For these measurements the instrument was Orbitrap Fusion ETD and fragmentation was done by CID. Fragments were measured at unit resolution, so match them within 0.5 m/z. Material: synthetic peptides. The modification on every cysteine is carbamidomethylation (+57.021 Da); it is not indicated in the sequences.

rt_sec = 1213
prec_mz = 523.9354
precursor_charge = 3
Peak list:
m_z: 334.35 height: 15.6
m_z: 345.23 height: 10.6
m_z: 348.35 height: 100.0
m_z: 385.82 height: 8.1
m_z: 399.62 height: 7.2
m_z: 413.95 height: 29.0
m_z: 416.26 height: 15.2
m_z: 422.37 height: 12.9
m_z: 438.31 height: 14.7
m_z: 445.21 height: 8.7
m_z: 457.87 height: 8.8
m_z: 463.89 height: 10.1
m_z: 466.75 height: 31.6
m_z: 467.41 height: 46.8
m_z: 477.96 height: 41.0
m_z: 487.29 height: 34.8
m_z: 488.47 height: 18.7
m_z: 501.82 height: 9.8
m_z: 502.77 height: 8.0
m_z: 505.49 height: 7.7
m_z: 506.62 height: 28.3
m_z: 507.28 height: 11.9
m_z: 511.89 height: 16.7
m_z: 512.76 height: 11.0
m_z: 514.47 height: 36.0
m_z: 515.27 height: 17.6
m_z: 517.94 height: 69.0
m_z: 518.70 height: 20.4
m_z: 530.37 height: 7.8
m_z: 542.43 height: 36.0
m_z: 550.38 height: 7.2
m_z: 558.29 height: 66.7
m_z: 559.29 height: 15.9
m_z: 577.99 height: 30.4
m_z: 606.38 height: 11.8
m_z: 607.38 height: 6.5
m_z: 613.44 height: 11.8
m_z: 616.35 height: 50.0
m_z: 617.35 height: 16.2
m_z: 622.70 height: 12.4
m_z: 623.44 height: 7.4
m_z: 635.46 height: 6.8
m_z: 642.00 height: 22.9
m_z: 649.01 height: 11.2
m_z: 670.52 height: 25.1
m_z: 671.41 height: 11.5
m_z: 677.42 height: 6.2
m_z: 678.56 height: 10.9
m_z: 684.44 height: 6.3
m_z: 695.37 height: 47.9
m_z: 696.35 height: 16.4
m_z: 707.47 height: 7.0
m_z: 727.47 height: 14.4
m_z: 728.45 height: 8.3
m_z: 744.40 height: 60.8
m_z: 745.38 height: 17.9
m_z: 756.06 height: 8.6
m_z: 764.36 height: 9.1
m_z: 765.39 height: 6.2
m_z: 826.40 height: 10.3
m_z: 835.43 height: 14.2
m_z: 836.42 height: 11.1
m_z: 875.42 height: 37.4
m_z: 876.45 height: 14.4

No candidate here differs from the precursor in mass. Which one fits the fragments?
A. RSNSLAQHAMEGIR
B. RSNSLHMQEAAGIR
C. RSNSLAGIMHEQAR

B

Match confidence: almost certain, 99%
What each peak is: b6^2 (348.35) | precursor-H2O^3 (517.94) | b5 (558.29) | y7 (744.40) | y6 (616.35) | b6 (695.37) | b8^2 (477.96) | y8 (875.42) | b9^2 (542.43) | y5 (487.29) | b10^2 (577.99) | b7^2 (413.95) | b12^2 (642.00) | y7 M+1 (745.38) | b6 M+1 (696.35) | y6 M+1 (617.35) | b5 M+1 (559.29) | y4 (416.26) | y8^2 (438.31) | y8 M+1 (876.45) | b11^2 (613.44) | y3 (345.23) | b7 (826.40) | b4 (445.21) | a5 (530.37) | y13^2 (707.47) | b6-H2O (677.42)